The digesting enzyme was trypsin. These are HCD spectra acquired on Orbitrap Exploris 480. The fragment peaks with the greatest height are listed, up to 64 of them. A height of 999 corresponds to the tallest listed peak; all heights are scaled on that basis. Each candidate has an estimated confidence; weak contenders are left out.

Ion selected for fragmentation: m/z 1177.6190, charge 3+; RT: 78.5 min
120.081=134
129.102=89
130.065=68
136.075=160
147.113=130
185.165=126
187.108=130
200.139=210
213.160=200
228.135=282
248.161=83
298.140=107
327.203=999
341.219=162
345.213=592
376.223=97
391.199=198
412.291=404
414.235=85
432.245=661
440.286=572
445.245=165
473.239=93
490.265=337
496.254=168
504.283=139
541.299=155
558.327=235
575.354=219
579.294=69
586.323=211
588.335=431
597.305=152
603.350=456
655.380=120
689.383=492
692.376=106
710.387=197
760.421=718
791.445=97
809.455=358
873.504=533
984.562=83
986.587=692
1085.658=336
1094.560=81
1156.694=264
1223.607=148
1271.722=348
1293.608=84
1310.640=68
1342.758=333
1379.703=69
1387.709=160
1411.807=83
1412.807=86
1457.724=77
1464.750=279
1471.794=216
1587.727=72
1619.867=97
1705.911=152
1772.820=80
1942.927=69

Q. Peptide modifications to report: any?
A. None to report.

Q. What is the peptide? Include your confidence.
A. VLNIYPGPPFTLVGNNESFEADAVILATGVSPTK (0.99)

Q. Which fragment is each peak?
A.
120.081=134 [immonium F]
129.102=89 [y1-H2O]
130.065=68 [unknown]
136.075=160 [immonium Y]
147.113=130 [y1]
185.165=126 [a2]
187.108=130 [int. VS]
200.139=210 [int. LN-CO]
213.160=200 [b2]
228.135=282 [int. LN]
248.161=83 [y2]
298.140=107 [unknown]
327.203=999 [b3]
341.219=162 [int. LNI]
345.213=592 [y3]
376.223=97 [unknown]
391.199=198 [int. NIY]
412.291=404 [a4]
414.235=85 [y4-H2O]
432.245=661 [y4]
440.286=572 [b4]
445.245=165 [unknown]
473.239=93 [unknown]
490.265=337 [unknown]
496.254=168 [int. PGPPF]
504.283=139 [int. LNIY]
541.299=155 [unknown]
558.327=235 [int. PFTLV]
575.354=219 [a5]
579.294=69 [unknown]
586.323=211 [b5-NH3]
588.335=431 [y6]
597.305=152 [int. PGPPFT]
603.350=456 [b5]
655.380=120 [int. PPFTLV]
689.383=492 [y7]
692.376=106 [unknown]
710.387=197 [unknown]
760.421=718 [y8]
791.445=97 [unknown]
809.455=358 [unknown]
873.504=533 [y9]
984.562=83 [unknown]
986.587=692 [y10]
1085.658=336 [y11]
1094.560=81 [unknown]
1156.694=264 [y12]
1223.607=148 [unknown]
1271.722=348 [y13]
1293.608=84 [unknown]
1310.640=68 [unknown]
1342.758=333 [y14]
1379.703=69 [unknown]
1387.709=160 [y27++]
1411.807=83 [b13]
1412.807=86 [b13 13C]
1457.724=77 [unknown]
1464.750=279 [y29++]
1471.794=216 [y15]
1587.727=72 [unknown]
1619.867=97 [unknown]
1705.911=152 [y17]
1772.820=80 [unknown]
1942.927=69 [unknown]

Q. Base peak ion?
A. Peak m/z 327.203 -> b3: the first 3 residues (VLN), charge 1+.

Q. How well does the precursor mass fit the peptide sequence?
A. That is an error of +0.2 ppm, since the calculated m/z is 1177.6188.

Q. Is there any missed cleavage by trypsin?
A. It has none.

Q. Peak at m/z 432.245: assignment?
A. m/z 432.245 = y4; the last 4 residues (SPTK), charge 1+.